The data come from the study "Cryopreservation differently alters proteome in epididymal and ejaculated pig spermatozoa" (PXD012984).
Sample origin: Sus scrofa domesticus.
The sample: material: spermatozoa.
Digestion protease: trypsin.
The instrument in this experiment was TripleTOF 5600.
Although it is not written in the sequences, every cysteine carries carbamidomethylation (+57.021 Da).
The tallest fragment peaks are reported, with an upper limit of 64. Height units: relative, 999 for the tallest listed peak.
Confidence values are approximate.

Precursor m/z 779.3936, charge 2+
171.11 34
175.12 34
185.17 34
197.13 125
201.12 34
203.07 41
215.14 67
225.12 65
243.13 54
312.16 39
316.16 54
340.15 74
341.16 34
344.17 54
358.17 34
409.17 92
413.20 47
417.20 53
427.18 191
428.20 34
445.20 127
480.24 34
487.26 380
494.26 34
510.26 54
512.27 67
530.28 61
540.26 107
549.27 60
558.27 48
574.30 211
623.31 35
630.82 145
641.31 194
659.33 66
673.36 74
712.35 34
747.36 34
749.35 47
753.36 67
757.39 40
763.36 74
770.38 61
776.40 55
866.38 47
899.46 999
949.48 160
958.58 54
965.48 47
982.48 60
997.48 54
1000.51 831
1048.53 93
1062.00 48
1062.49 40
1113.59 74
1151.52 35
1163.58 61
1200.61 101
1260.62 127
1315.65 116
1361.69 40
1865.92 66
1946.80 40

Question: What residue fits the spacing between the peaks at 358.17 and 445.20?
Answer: A gap of 87.03 fits serine (S), residue mass 87.03.

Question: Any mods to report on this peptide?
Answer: The answer is no.

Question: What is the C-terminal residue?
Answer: Lysine [K].

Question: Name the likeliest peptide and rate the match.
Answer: ELDSITPEVSPGWK - 99%

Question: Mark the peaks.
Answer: 487.26 y(4) | 574.30 y(5) +S | 673.36 y(6) +V | 899.46 y(8) +PE | 1000.51 y(9) +T | 1113.59 y(10) +I | 1200.61 y(11) +S | 1315.65 y(12) +D | 243.13 b(2) +EL | 358.17 b(3) +D | 445.20 b(4) +S | 558.27 b(5) +I | 659.33 b(6) +T | 316.16 y(2)-NH3 | 982.48 y(9)-H2O | 225.12 b(2)-H2O | 340.15 b(3)-H2O | 427.18 b(4)-H2O | 540.26 b(5)-H2O | 641.31 b(6)-H2O | 215.14 a(2) | 417.20 a(4) | 530.28 a(5) | 770.38 p-H2O++ | 201.12 int SI | 203.07 int DS | 341.16 int PGW | 428.20 int SPGW | 510.26 int PEVSP

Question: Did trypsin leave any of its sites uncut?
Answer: Count: 0.

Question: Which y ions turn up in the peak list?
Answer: y4, y5, y6, y8, y9, y10, y11 and y12.

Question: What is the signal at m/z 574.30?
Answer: The peak at m/z 574.30 is assigned to y(5), which represents the last 5 residues (SPGWK), charge 1+.